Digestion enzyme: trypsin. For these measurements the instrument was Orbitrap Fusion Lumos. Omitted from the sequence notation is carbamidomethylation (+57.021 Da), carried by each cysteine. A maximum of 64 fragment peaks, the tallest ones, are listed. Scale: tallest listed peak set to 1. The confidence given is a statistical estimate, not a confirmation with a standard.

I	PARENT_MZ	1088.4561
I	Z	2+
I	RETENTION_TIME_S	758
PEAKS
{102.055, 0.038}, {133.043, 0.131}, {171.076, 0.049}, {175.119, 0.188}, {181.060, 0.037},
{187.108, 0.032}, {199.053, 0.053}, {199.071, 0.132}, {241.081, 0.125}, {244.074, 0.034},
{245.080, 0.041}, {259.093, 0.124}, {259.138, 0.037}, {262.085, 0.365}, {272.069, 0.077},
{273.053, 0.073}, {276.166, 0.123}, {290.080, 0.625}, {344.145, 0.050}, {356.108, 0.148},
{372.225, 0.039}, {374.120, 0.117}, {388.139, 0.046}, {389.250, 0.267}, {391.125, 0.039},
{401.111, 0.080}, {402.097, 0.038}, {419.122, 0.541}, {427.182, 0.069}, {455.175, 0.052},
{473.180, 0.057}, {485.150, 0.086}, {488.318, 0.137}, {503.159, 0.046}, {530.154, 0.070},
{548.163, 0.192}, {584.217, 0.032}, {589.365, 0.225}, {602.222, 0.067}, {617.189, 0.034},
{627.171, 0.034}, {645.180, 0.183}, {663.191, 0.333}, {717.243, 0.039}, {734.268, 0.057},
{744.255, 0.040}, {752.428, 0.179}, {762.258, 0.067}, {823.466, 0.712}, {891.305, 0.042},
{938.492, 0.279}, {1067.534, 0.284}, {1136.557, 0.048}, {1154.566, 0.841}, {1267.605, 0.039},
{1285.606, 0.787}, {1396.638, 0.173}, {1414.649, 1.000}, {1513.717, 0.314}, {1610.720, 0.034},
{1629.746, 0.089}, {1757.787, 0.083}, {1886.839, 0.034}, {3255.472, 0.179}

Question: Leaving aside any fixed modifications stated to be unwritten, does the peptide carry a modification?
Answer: Negative.

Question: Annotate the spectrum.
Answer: 175.119 (y1) | 276.166 (y2) | 389.250 (y3) | 488.318 (y4) | 589.365 (y5) | 752.428 (y6) | 823.466 (y7) | 938.492 (y8) | 1067.534 (y9) | 1154.566 (y10) | 1285.606 (y11) | 1414.649 (y12) | 1513.717 (y13) | 1757.787 (y15) | 1886.839 (y16) | 290.080 (b2) | 419.122 (b3) | 548.163 (b4) | 663.191 (b5) | 762.258 (b6) | 891.305 (b7) | 259.138 (y2-NH3) | 372.225 (y3-NH3) | 1136.557 (y10-H2O) | 1267.605 (y11-H2O) | 1396.638 (y12-H2O) | 1610.720 (y14-H2O) | 272.069 (b2-H2O) | 401.111 (b3-H2O) | 530.154 (b4-H2O) | 645.180 (b5-H2O) | 744.255 (b6-H2O) | 133.043 (a1) | 262.085 (a2) | 391.125 (a3) | 734.268 (a6) | 241.081 (internal EE-H2O) | 259.093 (internal EE) | 344.145 (internal EDV) | 356.108 (internal EED-H2O) | 374.120 (internal EED) | 503.159 (internal EEED) | 102.055 (E immonium)

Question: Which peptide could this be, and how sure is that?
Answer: CEEEDVEMSEDAYTVLTR (0.99)